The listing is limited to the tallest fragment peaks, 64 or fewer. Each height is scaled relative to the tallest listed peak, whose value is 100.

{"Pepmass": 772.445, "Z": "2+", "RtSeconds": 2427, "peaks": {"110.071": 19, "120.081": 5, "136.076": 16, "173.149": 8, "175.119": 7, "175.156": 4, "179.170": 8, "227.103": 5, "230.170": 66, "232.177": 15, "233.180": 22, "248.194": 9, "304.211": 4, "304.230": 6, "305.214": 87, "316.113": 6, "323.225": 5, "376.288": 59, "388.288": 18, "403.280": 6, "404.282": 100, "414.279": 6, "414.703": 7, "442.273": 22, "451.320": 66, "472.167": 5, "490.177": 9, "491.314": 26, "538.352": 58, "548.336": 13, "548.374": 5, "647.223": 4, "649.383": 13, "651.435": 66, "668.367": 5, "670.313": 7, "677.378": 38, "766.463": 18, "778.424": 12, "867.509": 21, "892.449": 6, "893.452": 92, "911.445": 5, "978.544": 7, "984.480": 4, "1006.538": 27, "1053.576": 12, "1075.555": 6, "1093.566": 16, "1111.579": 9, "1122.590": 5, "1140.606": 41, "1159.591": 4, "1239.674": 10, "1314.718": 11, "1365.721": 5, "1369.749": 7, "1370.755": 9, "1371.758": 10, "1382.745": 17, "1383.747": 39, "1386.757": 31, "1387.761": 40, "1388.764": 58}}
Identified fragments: 451.320 y1, 538.352 y2, 651.435 y3, 766.463 y4, 867.509 y5, 1053.576 y7, 1140.606 y8, 404.282 b1, 491.314 b2, 548.336 b3, 677.378 b4, 778.424 b5, 893.452 b6, 1006.538 b7, 1093.566 b8, 978.544 y6-H2O, 1122.590 y8-H2O, 1075.555 b8-H2O, 376.288 a1, 649.383 a4, 305.214 cleaved tag
Peptide candidates:
* (tmtpro)-VSGETDLSK(tmtpro)	secure
Calculated mass: 1542.8750 Da; Explained intensity: 58%; Cleavages seen: 8 of 8; Source protein: Inositol monophosphatase 2 (IMPA2, O14732); Organism: Homo sapiens; Observed mass: 1542.875 Da

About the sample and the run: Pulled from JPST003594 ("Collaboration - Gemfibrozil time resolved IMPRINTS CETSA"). Source species: Homo sapiens. Recorded for this sample: strain: PC3; fraction: 7. Digestion: trypsin. Acquisition details: instrument Q Exactive, fragmentation HCD.